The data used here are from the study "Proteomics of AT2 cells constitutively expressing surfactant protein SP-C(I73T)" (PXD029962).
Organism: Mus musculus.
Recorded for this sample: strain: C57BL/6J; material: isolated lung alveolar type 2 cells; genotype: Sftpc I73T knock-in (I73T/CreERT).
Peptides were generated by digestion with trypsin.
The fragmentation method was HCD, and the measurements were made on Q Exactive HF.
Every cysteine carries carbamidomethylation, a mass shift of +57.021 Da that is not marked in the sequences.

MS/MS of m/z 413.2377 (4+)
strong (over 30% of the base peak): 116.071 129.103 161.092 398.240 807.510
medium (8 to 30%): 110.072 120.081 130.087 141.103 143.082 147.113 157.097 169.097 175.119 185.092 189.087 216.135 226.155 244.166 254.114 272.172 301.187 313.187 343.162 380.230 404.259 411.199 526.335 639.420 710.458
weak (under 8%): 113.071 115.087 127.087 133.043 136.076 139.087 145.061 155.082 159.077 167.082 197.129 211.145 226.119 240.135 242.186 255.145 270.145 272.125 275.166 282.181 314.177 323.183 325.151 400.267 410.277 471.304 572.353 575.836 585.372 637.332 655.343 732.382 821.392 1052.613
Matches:
* TSPSKPSSAPALKPGPK, high
Modified residues: none | Elemental formula: C73H124N20O23 | Calculated monoisotopic mass: 1648.9148 Da | Precursor error: +4.2 ppm | Share of listed intensity explained: 60% | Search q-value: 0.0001 | Taxon: Mus musculus | Residues whose order the peaks leave open: T1-S2, P3-P6, S7-A9
Peak assignments: y(1)-H2O at 129.103; y(1)-NH3 at 130.087; y(1) at 147.113; a(2) at 161.092; b(2) at 189.087; y(2)-H2O at 226.155; int(APA) at 240.135; y(2) at 244.166; int(SPS-H2O) at 254.114; int(SPS) at 272.125; int(PAL) at 282.181; y(3) at 301.187; int(PSK) at 313.187; int(PSSA) at 343.162; y(4)-H2O at 380.230; y(4) at 398.240; y(8)^2 at 404.259; int(PALK) at 410.277; y(5) at 526.335; y(6) at 639.420; y(7) at 710.458; y(8) at 807.510; y(11) at 1052.613